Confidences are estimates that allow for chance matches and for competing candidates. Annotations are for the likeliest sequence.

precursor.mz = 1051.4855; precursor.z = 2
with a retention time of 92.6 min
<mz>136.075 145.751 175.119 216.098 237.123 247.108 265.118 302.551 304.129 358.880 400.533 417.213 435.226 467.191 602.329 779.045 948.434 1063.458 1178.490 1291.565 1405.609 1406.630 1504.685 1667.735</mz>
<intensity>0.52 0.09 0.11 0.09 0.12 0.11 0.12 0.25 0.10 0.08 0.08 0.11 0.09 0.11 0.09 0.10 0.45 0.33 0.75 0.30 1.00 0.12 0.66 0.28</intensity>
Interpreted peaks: 175.12 -> y1; 602.33 -> y5; 948.43 -> y7; 1063.46 -> y8; 1178.49 -> y9; 1291.57 -> y10; 1405.61 -> y11; 1504.69 -> y12; 1667.74 -> y13; 435.23 -> b4; 417.21 -> b4-18; 237.12 -> int YT-28; 247.11 -> int YT-18; 265.12 -> int YT; 136.08 -> imm. Y
Potential peptides:
1. LGYTYVNIDDC(+57.02)WAELNR (99%)
Mods: carbamidomethylation on C11 | Cleavages seen: 9 of 16 | Taxon: Cajanus cajan | Order taken from the database: L1-T4, C11-W12, A13-N16

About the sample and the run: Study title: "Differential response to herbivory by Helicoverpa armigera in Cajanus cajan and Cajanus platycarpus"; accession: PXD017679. Sample organism: Cajanus cajan. Recorded for this sample: material: leaf. Digestion: trypsin. The peptides were measured on Q Exactive HF.